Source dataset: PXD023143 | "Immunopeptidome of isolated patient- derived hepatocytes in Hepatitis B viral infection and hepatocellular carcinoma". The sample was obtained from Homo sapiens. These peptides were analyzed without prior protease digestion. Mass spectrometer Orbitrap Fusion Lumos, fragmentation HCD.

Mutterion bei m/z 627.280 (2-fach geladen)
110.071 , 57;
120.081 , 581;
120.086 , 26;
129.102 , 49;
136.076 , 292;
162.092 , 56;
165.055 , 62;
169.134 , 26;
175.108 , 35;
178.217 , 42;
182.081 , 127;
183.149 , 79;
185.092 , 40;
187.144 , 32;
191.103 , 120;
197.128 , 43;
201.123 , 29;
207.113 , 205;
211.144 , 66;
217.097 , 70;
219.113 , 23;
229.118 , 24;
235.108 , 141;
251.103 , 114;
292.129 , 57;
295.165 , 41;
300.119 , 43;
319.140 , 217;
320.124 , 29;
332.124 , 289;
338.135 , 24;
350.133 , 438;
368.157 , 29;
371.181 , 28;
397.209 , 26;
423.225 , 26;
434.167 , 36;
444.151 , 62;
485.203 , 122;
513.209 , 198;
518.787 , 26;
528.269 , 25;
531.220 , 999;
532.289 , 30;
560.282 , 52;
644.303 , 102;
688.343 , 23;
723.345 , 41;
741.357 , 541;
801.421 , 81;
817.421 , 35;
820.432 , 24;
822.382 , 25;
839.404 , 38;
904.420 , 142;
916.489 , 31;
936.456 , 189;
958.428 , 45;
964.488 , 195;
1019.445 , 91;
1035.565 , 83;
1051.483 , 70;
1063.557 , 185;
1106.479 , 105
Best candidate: FSDYPIPDHY
Match probability: 99%
Mods: none | Calculated monoisotopic mass: 1252.5401 Da | Backbone bonds with an ion: 9 of 9 | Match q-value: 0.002 | Observed mass: 1252.545 Da
Peak annotations:
531.220  y4
120.081  imm(F)
741.357  y6
350.133  b3
136.076  imm(Y)
332.124  b3-H2O
319.140  y2
207.113  a2
513.209  y4-H2O
904.420  y7
235.108  b2
182.081  y1
1106.479  y9
644.303  y5
1019.445  y8
183.149  PI-CO internal
217.097  b2-H2O
211.144  PI internal
110.071  imm(H)
560.282  PIPDH internal
434.167  y3
371.181  y6++
423.225  PIPD internal